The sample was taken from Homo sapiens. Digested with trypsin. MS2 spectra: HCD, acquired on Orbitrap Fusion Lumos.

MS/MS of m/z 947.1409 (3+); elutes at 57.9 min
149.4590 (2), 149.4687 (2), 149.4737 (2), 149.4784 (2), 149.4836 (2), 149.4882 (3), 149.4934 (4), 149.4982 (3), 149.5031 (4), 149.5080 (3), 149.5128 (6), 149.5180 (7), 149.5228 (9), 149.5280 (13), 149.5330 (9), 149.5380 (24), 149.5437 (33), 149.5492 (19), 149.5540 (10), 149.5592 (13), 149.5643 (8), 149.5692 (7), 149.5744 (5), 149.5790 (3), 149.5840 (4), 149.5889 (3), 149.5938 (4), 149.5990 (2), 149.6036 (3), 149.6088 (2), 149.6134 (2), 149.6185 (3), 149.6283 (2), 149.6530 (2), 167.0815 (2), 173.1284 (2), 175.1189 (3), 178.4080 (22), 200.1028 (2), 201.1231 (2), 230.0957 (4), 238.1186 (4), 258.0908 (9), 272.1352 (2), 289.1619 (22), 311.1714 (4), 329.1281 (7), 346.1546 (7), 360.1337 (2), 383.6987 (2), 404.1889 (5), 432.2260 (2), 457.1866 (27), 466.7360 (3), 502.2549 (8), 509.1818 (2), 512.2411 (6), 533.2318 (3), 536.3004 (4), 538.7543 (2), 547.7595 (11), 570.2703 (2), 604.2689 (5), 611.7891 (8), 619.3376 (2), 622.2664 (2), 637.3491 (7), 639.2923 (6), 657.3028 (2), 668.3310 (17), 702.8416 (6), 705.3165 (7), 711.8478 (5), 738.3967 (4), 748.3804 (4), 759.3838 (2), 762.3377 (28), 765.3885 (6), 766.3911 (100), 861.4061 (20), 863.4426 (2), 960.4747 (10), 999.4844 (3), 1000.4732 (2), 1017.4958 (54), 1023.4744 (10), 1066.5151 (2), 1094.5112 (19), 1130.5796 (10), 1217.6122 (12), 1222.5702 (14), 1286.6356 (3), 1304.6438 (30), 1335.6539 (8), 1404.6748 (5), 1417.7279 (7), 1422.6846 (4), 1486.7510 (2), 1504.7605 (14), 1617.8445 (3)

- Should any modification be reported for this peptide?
  Yes, a TMTpro tag on the N-terminus and carbamidomethylation on C7.

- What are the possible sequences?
  (tmtpro)-SGSTEPC(cam)AQLSISSIGVVGTAEDNR
Chance of being right: 99%

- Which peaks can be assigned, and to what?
  * 173.1284 = LS-CO internal
* 175.1189 = y1+
* 200.1028 = AQ internal
* 201.1231 = LS internal
* 230.0957 = PC(cam)-CO internal
* 258.0908 = PC(cam) internal
* 272.1352 = y2-NH3+
* 289.1619 = y2+
* 329.1281 = PC(cam)A internal
* 360.1337 = C(cam)AQ internal
* 404.1889 = y3+
* 457.1866 = PC(cam)AQ internal
* 533.2318 = y4+
* 536.3004 = b3+
* 570.2703 = PC(cam)AQL internal
* 604.2689 = y5+
* 619.3376 = b4-H2O+
* 637.3491 = b4+
* 657.3028 = PC(cam)AQLS internal
* 705.3165 = y6+
* 738.3967 = a5+
* 748.3804 = b5-H2O+
* 762.3377 = y7+
* 766.3911 = b5+
* 861.4061 = y8+
* 863.4426 = b6+
* 960.4747 = y9+
* 999.4844 = y10-H2O+
* 1000.4732 = y10-NH3+
* 1017.4958 = y10+
* 1023.4744 = b7+
* 1066.5151 = a8+
* 1094.5112 = b8+
* 1130.5796 = y11+
* 1217.6122 = y12+
* 1222.5702 = b9+
* 1286.6356 = y13-H2O+
* 1304.6438 = y13+
* 1335.6539 = b10+
* 1404.6748 = b11-H2O+
* 1417.7279 = y14+
* 1422.6846 = b11+
* 1486.7510 = y15-H2O+
* 1504.7605 = y15+
* 1617.8445 = y16+